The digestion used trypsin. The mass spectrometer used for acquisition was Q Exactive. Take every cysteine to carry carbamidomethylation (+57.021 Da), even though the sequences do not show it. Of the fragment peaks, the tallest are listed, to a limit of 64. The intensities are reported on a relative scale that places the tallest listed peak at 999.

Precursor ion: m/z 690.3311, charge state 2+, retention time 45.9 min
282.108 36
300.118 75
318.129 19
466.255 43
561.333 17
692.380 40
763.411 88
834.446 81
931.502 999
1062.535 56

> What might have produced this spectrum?
DTTMPAAMATTLR (90%)

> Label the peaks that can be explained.
300.118 = b3-H2O; 318.129 = b3; 466.255 = y9^2; 561.333 = y5; 692.380 = y6; 763.411 = y7; 834.446 = y8; 931.502 = y9; 1062.535 = y10

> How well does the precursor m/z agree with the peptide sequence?
Calculation gives m/z 690.3365, hence an error of -7.8 ppm.

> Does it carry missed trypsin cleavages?
Missed sites: 0.

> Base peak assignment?
Peak m/z 931.502 -> y9: the last 9 residues (PAAMATTLR), charge 1+.

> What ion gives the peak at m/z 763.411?
Peak m/z 763.411 -> y7: the last 7 residues (AMATTLR), charge 1+.